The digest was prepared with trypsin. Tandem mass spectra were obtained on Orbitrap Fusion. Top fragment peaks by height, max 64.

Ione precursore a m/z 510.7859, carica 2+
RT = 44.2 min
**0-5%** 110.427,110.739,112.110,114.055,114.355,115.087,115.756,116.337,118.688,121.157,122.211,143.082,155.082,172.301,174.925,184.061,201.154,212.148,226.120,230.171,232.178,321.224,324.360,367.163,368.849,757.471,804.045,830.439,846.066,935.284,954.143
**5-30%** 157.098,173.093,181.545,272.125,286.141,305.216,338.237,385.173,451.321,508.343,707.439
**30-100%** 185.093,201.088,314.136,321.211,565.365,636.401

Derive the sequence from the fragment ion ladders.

The precursor's neutral mass is 1019.557 Da, given m/z 510.7859 and charge 2+.

y ions in order from the C-terminus, measured from water plus a proton (19.018):
y1 451.321: +432.303 = K(+304.21)
y2 508.343: +57.022 = G
y3 565.365: +57.022 = G
y4 636.401: +71.036 = A
y5 707.439: +71.038 = A
Going from the last y ion to the whole peptide (MH+): 313.13 = unidentified residues

b ions: N-terminus first, starting mass one proton (1.007):
b1 114.055: +113.048 = A with the terminal +42.01
b2 185.093: +71.038 = A
b3 314.136: +129.043 = E
b4 385.173: +71.037 = A

(ac)-AAEAAGGK(tmtpro), calculated mass 1019.557 Da, is the peptide that was matched.

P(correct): 0.99
Annotation:
y1: 451.321
y2: 508.343
y3: 565.365
y4: 636.401
y5: 707.439
b1: 114.055
b2: 185.093
b3: 314.136
b4: 385.173
b4-H2O: 367.163
a2: 157.098
a3: 286.141
int. AA-CO: 115.087
int. AA: 143.082
int. AE-CO: 173.093
int. AE: 201.088
int. AEA: 272.125
tag ion: 305.216